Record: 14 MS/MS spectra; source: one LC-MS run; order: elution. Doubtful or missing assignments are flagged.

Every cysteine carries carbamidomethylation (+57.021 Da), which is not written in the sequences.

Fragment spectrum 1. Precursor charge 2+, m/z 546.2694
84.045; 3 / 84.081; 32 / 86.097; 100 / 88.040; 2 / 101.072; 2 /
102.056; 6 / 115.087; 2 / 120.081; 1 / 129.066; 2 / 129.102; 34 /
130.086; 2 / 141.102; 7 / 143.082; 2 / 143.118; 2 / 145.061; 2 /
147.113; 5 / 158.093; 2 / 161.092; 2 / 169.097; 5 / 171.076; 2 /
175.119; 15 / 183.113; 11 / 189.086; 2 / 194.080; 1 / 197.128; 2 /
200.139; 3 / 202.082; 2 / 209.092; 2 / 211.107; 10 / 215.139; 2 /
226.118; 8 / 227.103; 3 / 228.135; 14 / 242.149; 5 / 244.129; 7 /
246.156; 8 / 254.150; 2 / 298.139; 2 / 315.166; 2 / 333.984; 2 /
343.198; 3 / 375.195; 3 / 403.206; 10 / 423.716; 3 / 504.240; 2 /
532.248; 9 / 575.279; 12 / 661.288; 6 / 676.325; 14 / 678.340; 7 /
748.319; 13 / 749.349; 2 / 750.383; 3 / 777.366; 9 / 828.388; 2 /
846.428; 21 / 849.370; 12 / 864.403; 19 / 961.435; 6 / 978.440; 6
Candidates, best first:
1. LNSTTAEEAR (confident, 99%)
Intensity explained: 51%; Backbone bonds with an ion: 9 of 9; Residues whose order the peaks leave open: none
Assignments: Imm-L/I = 86.097, y(8) = 864.403, y(1) = 175.119, b(2) = 228.135, y(6) = 676.325, y(5) = 575.279, b(2)-NH3 = 211.107, y(7) = 777.366, y(2) = 246.156, Imm-E = 102.056, y(9) = 978.440, y(9)-NH3 = 961.435, y(3) = 375.195, a(2) = 200.139, Imm-E-H2O = 84.045, internal-ST-H2O = 171.076, internal-NS = 202.082, internal-ST-CO = 161.092, b(3) = 315.166, y(1)-NH3 = 158.093, y(4) = 504.240, b(3)-NH3 = 298.139, internal-ST = 189.086

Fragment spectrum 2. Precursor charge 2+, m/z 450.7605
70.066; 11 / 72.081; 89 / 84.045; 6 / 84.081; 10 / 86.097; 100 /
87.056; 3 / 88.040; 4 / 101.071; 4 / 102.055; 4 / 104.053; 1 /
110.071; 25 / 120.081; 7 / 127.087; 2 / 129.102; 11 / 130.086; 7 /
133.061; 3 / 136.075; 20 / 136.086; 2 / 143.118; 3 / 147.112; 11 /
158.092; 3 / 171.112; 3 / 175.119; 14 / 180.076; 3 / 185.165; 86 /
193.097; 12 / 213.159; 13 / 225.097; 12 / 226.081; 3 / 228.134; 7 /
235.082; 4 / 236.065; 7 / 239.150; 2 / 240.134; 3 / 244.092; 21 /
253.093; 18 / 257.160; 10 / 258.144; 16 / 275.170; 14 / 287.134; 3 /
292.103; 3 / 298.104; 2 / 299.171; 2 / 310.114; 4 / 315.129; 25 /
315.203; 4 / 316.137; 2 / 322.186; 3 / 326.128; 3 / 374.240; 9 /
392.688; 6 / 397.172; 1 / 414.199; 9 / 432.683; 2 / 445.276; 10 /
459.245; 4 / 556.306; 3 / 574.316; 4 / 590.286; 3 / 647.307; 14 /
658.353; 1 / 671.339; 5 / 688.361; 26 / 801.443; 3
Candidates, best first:
1. VINEAVQK (confident, 99%)
Intensity explained: 71%; Backbone bonds with an ion: 7 of 7; Residues whose order the peaks leave open: none
Assignments: Imm-L/I = 86.097, Imm-V = 72.081, a(2) = 185.165, y(6) = 688.361, internal-NEA = 315.129, internal-NE = 244.092, y(2)-NH3 = 258.144, y(2) = 275.170, b(2) = 213.159, y(1)-H2O = 129.102, y(1) = 147.112, Imm-K-NH3 = 84.081, y(2)-H2O = 257.160, y(4) = 445.276, y(3) = 374.240, internal-NEAV = 414.199, y(1)-NH3 = 130.086, internal-IN = 228.134, Imm-E-H2O = 84.045, y(6)-NH3 = 671.339, Imm-Q = 101.071, y(5) = 574.316, Imm-E = 102.055, internal-AV-CO = 143.118, y(7) = 801.443, internal-AV = 171.112, Imm-N = 87.056, y(5)-H2O = 556.306, internal-NE-H2O = 226.081, internal-AVQ = 299.171

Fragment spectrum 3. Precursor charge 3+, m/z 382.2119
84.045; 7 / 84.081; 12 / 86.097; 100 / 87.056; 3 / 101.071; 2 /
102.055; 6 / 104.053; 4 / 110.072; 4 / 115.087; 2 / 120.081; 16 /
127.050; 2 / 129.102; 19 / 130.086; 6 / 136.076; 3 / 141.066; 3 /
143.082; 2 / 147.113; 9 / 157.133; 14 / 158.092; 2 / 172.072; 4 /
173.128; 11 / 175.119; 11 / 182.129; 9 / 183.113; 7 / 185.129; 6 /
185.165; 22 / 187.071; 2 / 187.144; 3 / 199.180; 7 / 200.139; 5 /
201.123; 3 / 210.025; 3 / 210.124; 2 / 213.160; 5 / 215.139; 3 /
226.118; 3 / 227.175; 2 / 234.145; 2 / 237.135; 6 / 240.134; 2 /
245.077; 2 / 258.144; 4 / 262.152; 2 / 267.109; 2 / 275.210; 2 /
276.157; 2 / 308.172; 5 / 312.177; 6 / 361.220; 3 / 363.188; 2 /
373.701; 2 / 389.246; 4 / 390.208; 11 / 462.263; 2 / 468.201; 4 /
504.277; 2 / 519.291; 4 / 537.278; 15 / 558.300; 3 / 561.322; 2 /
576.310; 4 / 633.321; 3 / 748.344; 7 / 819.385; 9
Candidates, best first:
1. VILADEDNKK (confident, 99%)
Intensity explained: 49%; Backbone bonds with an ion: 8 of 9; Residues whose order the peaks leave open: V1-I2
Assignments: Imm-L/I = 86.097, a(2) = 185.165, y(1)-H2O = 129.102, Imm-K-NH3 = 84.081, y(1) = 147.113, y(7) = 819.385, Imm-E-H2O = 84.045, y(6) = 748.344, Imm-E = 102.055, y(1)-NH3 = 130.086, b(2) = 213.160, y(3) = 389.246, y(5) = 633.321, Imm-N = 87.056, y(2) = 275.210, y(4) = 504.277

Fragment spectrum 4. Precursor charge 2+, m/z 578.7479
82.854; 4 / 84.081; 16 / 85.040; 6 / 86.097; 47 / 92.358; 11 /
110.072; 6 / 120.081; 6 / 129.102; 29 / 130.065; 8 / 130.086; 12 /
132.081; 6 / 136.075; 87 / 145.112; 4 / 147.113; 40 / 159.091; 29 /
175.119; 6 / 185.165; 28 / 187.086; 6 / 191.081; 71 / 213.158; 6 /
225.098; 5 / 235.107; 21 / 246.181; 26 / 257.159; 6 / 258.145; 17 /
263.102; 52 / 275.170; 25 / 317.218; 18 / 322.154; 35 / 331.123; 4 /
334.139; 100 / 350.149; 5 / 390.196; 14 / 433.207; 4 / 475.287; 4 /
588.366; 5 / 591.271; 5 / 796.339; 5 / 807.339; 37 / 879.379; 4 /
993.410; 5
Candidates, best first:
1. YWSENSDQK (confident, 99%)
Intensity explained: 44%; Backbone bonds with an ion: 5 of 8; Residues whose order the peaks leave open: Y1-W2, S3-E4, N5-S6
Assignments: Imm-Y = 136.075, y(1) = 147.113, y(7) = 807.339, a(2) = 322.154, y(1)-H2O = 129.102, Imm-W = 159.091, y(2) = 275.170, y(2)-NH3 = 258.145, Imm-K-NH3 = 84.081, y(3) = 390.196, y(1)-NH3 = 130.086, y(2)-H2O = 257.159, y(5) = 591.271, b(2) = 350.149, internal-SEN = 331.123

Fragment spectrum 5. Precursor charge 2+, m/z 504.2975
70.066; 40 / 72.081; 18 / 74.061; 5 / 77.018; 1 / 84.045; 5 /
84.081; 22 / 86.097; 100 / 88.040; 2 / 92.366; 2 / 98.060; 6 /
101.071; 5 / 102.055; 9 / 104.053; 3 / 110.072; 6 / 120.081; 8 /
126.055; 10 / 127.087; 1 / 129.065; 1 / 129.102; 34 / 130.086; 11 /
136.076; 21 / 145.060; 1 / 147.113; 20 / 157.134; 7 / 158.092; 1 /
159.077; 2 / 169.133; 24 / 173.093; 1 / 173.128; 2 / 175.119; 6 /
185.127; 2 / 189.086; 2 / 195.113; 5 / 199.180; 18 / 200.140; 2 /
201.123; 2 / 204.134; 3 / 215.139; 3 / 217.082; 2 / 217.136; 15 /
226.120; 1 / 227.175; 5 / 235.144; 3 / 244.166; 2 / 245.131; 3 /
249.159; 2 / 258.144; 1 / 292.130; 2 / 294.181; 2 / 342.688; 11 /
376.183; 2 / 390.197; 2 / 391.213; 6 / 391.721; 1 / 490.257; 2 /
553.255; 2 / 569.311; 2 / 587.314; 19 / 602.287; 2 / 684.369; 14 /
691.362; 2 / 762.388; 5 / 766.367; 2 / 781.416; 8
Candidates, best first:
1. IIPPPGTGQK (confident, 99%)
Intensity explained: 63%; Backbone bonds with an ion: 5 of 9; Residues whose order the peaks leave open: G6-Q9
Assignments: Imm-L/I = 86.097, Imm-P = 70.066, y(1)-H2O = 129.102, Imm-K-NH3 = 84.081, y(1) = 147.113, y(6) = 587.314, a(2) = 199.180, y(7) = 684.369, y(7) 2+ = 342.688, y(1)-NH3 = 130.086, y(8) = 781.416, y(8) 2+ = 391.213, Imm-Q-NH3 = 84.045, Imm-T = 74.061, Imm-Q = 101.071, internal-PP = 195.113, b(2) = 227.175, y(5) = 490.257, internal-GT = 159.077, y(6)-H2O = 569.311, y(2)-NH3 = 258.144

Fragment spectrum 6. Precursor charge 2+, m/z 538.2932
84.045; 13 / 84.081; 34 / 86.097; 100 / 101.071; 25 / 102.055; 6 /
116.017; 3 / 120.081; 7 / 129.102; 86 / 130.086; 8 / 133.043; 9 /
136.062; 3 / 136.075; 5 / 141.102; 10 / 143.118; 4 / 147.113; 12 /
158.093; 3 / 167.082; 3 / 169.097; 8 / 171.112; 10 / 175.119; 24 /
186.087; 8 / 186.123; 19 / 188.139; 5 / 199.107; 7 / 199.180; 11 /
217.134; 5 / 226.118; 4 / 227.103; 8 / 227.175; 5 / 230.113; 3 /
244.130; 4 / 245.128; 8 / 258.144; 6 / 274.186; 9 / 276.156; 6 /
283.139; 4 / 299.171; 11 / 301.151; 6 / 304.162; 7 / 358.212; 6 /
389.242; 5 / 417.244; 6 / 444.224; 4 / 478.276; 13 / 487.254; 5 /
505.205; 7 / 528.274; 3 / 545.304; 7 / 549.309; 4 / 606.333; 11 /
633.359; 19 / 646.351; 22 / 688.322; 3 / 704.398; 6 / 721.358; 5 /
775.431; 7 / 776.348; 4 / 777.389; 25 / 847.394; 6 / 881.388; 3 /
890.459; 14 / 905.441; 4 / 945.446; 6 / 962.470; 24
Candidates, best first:
1. GKDAAPFLEK (confident, 99%)
Intensity explained: 52%; Backbone bonds with an ion: 7 of 9; Residues whose order the peaks leave open: G1-K2, P6-F7
Assignments: Imm-L/I = 86.097, y(1)-H2O = 129.102, Imm-K-NH3 = 84.081, b(2) = 186.123, y(5) = 633.359, y(8) = 890.459, Imm-E-H2O = 84.045, y(1) = 147.113, y(1)-NH3 = 130.086, b(2)-NH3 = 169.097, Imm-F = 120.081, y(7) = 775.431, Imm-E = 102.055, y(2)-H2O = 258.144, y(6) = 704.398, y(2) = 276.156, internal-PFL = 358.212, b(3) = 301.151, internal-PFLE = 487.254, y(3) = 389.242, b(3)-H2O = 283.139
Likely co-fragmented peptide: KDTCPECDGAGFVR, charge 3, m/z 537.90; its peaks: y(1) = 175.119, b(2) = 244.130, y(2) = 274.186, y(4) = 478.276, b(4) = 505.205, y(6) = 606.333, y(7) = 721.358, y(8) = 881.388

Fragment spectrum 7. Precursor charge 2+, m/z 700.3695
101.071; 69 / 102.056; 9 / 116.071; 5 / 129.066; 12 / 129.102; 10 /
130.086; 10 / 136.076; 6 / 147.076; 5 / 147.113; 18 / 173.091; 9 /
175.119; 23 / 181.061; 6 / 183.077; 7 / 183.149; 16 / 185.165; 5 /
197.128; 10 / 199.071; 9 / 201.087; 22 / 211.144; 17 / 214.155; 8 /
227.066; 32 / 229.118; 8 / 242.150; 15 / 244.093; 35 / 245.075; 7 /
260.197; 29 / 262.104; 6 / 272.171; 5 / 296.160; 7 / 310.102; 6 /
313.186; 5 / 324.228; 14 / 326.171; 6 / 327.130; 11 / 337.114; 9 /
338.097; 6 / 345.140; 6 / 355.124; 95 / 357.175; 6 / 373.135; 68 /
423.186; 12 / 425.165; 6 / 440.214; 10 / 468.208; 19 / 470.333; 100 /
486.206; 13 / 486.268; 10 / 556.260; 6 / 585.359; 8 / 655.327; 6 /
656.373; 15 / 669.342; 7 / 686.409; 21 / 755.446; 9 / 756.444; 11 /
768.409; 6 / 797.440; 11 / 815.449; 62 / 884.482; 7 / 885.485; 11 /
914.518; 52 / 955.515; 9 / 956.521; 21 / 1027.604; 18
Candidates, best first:
1. EDQLVETDPILK (confident, 99%)
Intensity explained: 70%; Backbone bonds with an ion: 9 of 11; Residues whose order the peaks leave open: E1-D2, P9-I10
Assignments: y(4) = 470.333, b(3)-H2O = 355.124, Imm-Q = 101.071, b(3) = 373.135, y(7) = 815.449, y(8) = 914.518, internal-DQ = 244.093, b(2)-H2O = 227.066, y(2) = 260.197, y(6) = 686.409, b(4)-H2O = 468.208, y(9) = 1027.604, y(1) = 147.113, internal-PI = 211.144, internal-PI-CO = 183.149, internal-QL = 242.150, internal-PIL = 324.228, y(7)-H2O = 797.440, y(1)-H2O = 129.102, y(1)-NH3 = 130.086, a(1) = 102.056, y(5) = 585.359, internal-VE = 229.118, internal-QL-CO = 214.155, b(2) = 245.075, internal-DPI = 326.171, internal-DQL = 357.175, a(3) = 345.140
Likely co-fragmented peptide: EALQAEVGLPVDR, charge 2, m/z 698.87; its peaks: y(1) = 175.119, b(2) = 201.087, y(4) = 486.268, y(6) = 656.373, y(8) = 884.482, y(9) = 955.515

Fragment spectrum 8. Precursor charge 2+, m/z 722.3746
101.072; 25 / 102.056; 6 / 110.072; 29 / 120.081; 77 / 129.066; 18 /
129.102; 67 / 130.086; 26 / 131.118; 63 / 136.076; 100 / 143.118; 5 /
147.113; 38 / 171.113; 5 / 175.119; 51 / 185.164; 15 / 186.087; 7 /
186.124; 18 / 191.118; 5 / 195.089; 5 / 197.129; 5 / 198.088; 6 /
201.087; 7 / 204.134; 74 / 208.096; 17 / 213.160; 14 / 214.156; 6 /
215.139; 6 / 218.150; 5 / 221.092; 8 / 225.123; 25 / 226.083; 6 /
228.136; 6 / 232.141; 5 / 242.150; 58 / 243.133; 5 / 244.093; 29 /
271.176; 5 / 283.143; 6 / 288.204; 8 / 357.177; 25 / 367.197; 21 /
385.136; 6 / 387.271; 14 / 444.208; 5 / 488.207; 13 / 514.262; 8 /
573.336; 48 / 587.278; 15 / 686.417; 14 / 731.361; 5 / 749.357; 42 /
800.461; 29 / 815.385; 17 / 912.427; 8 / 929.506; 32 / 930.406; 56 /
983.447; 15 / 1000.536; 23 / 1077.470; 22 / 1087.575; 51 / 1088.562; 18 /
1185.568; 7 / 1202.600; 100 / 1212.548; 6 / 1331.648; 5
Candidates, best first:
1. IQDSAENLGEVLR (confident, 99%)
Intensity explained: 36%; Backbone bonds with an ion: 10 of 12; Residues whose order the peaks leave open: I1-Q2, G9-E10
Assignments: y(11) = 1202.600, b(2) = 242.150, y(10) = 1087.575, y(1) = 175.119, y(5) = 573.336, y(8) = 929.506, y(7) = 800.461, b(3) = 357.177, Imm-Q = 101.072, b(2)-NH3 = 225.123, y(9) = 1000.536, y(3) = 387.271, y(6) = 686.417, y(2) = 288.204, y(11)-NH3 = 1185.568, a(2) = 214.156, Imm-E = 102.056, b(4) = 444.208, y(2)-NH3 = 271.176

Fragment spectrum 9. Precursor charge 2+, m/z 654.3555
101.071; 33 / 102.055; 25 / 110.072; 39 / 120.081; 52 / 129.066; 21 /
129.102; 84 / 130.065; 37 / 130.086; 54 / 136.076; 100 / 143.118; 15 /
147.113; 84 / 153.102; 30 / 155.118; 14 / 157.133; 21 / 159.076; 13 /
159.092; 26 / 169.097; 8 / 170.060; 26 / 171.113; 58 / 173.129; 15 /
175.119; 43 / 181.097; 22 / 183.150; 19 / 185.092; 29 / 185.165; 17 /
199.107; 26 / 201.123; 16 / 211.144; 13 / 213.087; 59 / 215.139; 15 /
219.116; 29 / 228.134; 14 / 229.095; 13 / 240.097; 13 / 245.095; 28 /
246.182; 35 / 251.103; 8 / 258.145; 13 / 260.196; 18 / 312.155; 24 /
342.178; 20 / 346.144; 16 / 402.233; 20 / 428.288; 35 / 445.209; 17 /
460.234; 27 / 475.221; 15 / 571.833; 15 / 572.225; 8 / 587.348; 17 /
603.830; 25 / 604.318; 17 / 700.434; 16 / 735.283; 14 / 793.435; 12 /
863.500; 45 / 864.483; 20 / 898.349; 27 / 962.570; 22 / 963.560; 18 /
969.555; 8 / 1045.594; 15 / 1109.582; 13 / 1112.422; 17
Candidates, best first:
1. TPM(ox)VYLNNIVK (confident, 99%)
Intensity explained: 40%; Backbone bonds with an ion: 8 of 10; Residues whose order the peaks leave open: N7-I9
Assignments: Imm-Y = 136.076, y(1) = 147.113, y(1)-H2O = 129.102, a(2) = 171.113, y(1)-NH3 = 130.086, y(7) = 863.500, y(2) = 246.182, b(2) = 199.107, y(10) 2+ = 603.830, y(8) = 962.570, b(2)-H2O = 181.097, internal-LNN = 342.178, y(5) = 587.348, b(4) = 445.209, b(3) = 346.144, y(6) = 700.434, y(10)-CH4SO 2+ = 571.833, y(9) = 1109.582

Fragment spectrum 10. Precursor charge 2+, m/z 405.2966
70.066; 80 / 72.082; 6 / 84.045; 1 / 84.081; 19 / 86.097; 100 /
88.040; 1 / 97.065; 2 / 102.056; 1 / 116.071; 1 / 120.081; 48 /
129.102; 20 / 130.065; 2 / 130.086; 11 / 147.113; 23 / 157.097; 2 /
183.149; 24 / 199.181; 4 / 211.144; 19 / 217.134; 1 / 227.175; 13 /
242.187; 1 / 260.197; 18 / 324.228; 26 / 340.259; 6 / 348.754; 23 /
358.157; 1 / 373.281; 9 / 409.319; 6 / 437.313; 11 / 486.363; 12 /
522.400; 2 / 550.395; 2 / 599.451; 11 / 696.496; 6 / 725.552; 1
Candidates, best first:
1. LPLLILK (confident, 99%)
Intensity explained: 87%; Backbone bonds with an ion: 6 of 6; Residues whose order the peaks leave open: none
Assignments: Imm-L/I = 86.097, Imm-P = 70.066, b(3) = 324.228, a(2) = 183.149, y(6) 2+ = 348.754, y(1) = 147.113, y(1)-H2O = 129.102, b(2) = 211.144, Imm-K-NH3 = 84.081, y(2) = 260.197, internal-LL = 227.175, y(4) = 486.363, y(5) = 599.451, b(4) = 437.313, y(1)-NH3 = 130.086, y(3) = 373.281, internal-LLI = 340.259, a(4) = 409.319, y(6) = 696.496, internal-LL-CO = 199.181, b(5) = 550.395, a(5) = 522.400, y(2)-H2O = 242.187

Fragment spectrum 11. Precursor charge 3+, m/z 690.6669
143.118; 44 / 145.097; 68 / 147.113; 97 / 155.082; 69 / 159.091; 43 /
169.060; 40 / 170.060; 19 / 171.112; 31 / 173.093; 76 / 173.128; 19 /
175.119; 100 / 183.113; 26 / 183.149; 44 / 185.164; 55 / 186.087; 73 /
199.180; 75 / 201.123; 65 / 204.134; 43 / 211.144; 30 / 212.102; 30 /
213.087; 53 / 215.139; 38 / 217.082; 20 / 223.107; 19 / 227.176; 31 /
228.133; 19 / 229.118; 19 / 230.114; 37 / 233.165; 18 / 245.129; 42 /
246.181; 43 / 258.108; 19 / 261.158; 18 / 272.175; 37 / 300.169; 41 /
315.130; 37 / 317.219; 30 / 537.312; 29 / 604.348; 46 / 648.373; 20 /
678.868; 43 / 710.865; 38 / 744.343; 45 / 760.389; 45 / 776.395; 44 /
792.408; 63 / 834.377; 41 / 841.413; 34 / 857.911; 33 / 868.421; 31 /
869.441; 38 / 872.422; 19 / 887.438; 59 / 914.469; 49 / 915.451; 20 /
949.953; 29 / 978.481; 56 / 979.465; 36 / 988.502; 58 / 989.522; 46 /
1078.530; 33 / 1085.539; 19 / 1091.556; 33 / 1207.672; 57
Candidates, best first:
1. ATGQEYSELLHEFM(ox)TAVK (confident, 99%)
Intensity explained: 31%; Backbone bonds with an ion: 9 of 17; Residues whose order the peaks leave open: A1-T2, Q4-Y6, S7-L9, E12-T15
Assignments: y(1) = 147.113, b(2) = 173.093, b(2)-H2O = 155.082, a(2) = 145.097, y(4)-NH3 2+ = 201.123, y(8) = 978.481, y(8)-CH4SO = 914.469, b(13)-H2O 2+ = 744.343, y(2) = 246.181, y(12) 2+ = 710.865, internal-GQE = 315.130, b(3) = 230.114, y(7) = 841.413, y(9) = 1091.556, y(3) = 317.219, b(3)-H2O = 212.102, y(6)-CH4SO = 648.373

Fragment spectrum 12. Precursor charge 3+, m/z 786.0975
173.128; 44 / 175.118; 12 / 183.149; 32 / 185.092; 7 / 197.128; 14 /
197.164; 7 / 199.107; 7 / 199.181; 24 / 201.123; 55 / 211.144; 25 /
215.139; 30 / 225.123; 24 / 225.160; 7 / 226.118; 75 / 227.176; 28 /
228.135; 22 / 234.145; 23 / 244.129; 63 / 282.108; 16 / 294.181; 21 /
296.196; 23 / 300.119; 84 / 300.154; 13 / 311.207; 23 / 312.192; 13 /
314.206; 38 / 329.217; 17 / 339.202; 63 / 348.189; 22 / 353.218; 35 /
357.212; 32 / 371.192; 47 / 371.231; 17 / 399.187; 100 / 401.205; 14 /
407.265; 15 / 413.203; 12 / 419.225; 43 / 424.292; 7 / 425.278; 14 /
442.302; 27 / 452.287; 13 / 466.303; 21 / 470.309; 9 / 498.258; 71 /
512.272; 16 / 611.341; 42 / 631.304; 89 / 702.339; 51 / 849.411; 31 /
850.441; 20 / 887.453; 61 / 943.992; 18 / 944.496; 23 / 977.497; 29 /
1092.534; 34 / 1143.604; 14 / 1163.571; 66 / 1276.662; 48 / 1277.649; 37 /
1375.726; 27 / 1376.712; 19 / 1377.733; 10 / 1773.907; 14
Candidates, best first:
1. GVSLLLPSDVVIADKFAPDANSK (confident, 99%)
Intensity explained: 75%; Backbone bonds with an ion: 15 of 22; Residues whose order the peaks leave open: G1-S3, P7-V10, P18-D19, S22-K23
Assignments: internal-PSDV = 399.187, y(6) = 631.304, internal-PSD = 300.119, b(3)-H2O = 226.118, internal-PSDVV = 498.258, y(11) = 1163.571, b(3) = 244.129, b(4)-H2O = 339.202, y(17) 2+ = 887.453, internal-SL = 201.123, y(7) = 702.339, y(12) = 1276.662, internal-SL-CO = 173.128, y(4) = 419.225, internal-PSDVVI = 611.341, internal-SLL = 314.206, y(10) = 1092.534, b(4) = 357.212, internal-LP-CO = 183.149, y(8) = 849.411, y(9) = 977.497, internal-LL = 227.176, y(13) = 1375.726, internal-LP = 211.144, internal-LL-CO = 199.181, y(18) 2+ 13C = 944.496, internal-SLL-H2O = 296.196, y(2) = 234.145, y(3) = 348.189, y(18) 2+ = 943.992, a(4) = 329.217, internal-PSD-H2O = 282.108, internal-SDVV = 401.205, y(17) = 1773.907, internal-IAD = 300.154, b(5)-H2O = 452.287, internal-LPSD = 413.203, internal-PS = 185.092

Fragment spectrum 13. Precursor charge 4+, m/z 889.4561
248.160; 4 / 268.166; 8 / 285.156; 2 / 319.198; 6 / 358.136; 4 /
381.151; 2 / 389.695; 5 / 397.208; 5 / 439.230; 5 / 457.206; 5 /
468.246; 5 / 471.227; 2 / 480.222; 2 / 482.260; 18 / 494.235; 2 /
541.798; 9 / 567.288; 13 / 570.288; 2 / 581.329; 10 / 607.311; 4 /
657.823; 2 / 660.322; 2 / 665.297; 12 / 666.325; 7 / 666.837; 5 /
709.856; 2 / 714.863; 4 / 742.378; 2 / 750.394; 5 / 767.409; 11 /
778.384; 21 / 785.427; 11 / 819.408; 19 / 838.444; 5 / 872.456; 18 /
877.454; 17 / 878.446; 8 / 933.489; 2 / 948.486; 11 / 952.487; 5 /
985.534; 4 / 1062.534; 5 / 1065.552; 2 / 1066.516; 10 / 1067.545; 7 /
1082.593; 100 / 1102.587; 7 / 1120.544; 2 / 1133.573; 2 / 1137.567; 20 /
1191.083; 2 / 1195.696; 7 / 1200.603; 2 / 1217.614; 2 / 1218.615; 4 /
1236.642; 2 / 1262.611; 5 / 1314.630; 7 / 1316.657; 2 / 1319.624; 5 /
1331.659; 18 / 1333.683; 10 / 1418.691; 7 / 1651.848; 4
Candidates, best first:
1. HAGDLGNIVANAEGVAEATIVDNQIPLSGPNSVVGR (probable, 90%)
Intensity explained: 60%; Backbone bonds with an ion: 17 of 35; Residues whose order the peaks leave open: H1-D4, G6-N7, A16-I20, V21-Q24, G29-R36
Assignments: y(11) = 1082.593, b(8) = 778.384, y(9) = 872.456, b(9) = 877.454, b(12) 2+ = 567.288, b(7) = 665.297, b(10) = 948.486, y(8)-H2O = 767.409, y(8) = 785.427, b(27)-NH3 2+ = 1333.683, y(11) 2+ = 541.798, y(12) = 1195.696, b(15) = 1418.691, b(20) 2+ = 952.487, b(13) = 1262.611, b(14) = 1319.624, b(9) 2+ = 439.230, b(8) 2+ = 389.695, a(8) = 750.394, internal-VDNQ = 457.206, b(11) = 1062.534, y(10) = 985.534, internal-DNQ = 358.136, y(16) = 1651.848, b(12) = 1133.573, b(14) 2+ = 660.322, b(15) 2+ = 709.856, internal-LGN = 285.156, b(4) = 381.151, b(5) = 494.235, y(11)-NH3 = 1065.552
Likely co-fragmented peptide: GPLENLLDHLDNPVANNAWVYATK, charge 3, m/z 888.78; its peaks: y(2) = 248.160, b(3) = 268.166, y(3) = 319.198, b(4) = 397.208, y(4) = 482.260, y(5) = 581.329, y(7) = 838.444, b(10) = 1102.587, y(10) = 1137.567, b(11) = 1217.614, y(11) = 1236.642, b(12) = 1331.659

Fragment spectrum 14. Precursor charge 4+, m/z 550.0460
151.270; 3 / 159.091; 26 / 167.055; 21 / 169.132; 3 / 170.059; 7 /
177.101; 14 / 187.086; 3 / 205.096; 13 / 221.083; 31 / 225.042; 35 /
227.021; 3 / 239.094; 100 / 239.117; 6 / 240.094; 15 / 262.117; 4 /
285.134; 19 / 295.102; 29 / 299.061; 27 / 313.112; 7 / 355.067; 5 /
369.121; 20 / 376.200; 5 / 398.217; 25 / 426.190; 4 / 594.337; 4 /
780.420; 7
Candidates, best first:
1. FHLPVWLGFGAAFEHVIEK (possible, 60%)
2. anything else (possible, 40%)
Assignments: Imm-W = 159.091, b(3) = 398.217, b(2) = 285.134, b(6) = 780.420, b(5) = 594.337

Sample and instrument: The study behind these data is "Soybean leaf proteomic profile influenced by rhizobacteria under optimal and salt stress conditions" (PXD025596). Derived from Glycine max. Recorded for this sample: material: leaf; setting: growth chamber, vermiculite; time: 28 days after planting. Digestion protease: trypsin. Spectra were acquired on Q Exactive HF.